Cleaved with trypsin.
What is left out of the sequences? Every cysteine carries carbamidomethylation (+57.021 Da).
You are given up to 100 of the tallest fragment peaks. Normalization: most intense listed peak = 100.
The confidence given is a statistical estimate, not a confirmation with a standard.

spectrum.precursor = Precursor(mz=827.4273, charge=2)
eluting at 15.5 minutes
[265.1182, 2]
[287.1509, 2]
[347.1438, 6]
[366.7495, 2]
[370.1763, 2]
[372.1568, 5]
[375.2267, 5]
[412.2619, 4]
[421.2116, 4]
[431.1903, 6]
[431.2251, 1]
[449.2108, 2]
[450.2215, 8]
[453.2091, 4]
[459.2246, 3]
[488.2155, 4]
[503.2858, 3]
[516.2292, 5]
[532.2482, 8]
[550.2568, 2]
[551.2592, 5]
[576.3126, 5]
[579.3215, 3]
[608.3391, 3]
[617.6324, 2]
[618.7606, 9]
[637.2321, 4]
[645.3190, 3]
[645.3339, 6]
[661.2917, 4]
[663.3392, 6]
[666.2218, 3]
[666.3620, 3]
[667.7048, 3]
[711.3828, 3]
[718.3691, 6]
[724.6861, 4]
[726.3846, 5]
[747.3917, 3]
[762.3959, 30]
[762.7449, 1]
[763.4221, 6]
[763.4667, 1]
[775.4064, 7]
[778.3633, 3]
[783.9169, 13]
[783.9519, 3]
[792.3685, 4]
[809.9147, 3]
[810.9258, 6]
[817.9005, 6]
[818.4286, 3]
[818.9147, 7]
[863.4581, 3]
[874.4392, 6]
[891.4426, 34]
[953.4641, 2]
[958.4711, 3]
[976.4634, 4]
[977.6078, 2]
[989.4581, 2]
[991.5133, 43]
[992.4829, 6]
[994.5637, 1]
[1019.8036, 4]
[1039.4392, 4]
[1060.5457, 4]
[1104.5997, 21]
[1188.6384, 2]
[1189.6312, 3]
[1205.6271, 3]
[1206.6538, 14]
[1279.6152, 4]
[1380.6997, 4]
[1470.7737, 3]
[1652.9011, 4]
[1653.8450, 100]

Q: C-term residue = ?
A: Lysine, symbol K.

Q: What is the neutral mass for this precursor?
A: Multiplying (m/z − 1.00728) by 2 gives a neutral mass of 1652.840 Da.

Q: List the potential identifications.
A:
#1 SPTYTLVEPYQLDK: almost certain, 99%

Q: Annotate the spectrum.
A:
m/z 265.12: TY internal
m/z 375.23: y3
m/z 421.21: a4
m/z 431.19: b4-H2O
m/z 449.21: b4
m/z 503.29: y4
m/z 532.25: b5-H2O
m/z 550.26: b5
m/z 645.32: b6-H2O
m/z 663.34: b6
m/z 666.36: y5
m/z 726.38: y12-H2O^2
m/z 762.40: b7
m/z 775.41: y13-NH3^2
m/z 783.92: y13^2
m/z 818.43: parent-H2O^2
m/z 818.91: parent-NH3^2
m/z 863.46: a8
m/z 874.44: y7-H2O
m/z 891.44: b8
m/z 991.51: y8
m/z 1104.60: y9
m/z 1188.64: y10-NH3
m/z 1205.63: y10
m/z 1279.62: b11
m/z 1653.85: parent

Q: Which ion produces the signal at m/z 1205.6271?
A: What appears at m/z 1205.6271 is y10, namely the last 10 residues (TLVEPYQLDK), charge 1+.

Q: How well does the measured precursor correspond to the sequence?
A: Calc. m/z 827.4222, error +6.2 ppm.

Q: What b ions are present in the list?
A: b4, b5, b6, b7, b8 and b11.

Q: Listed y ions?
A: y3, y4, y5, y8, y9, y10 and y13.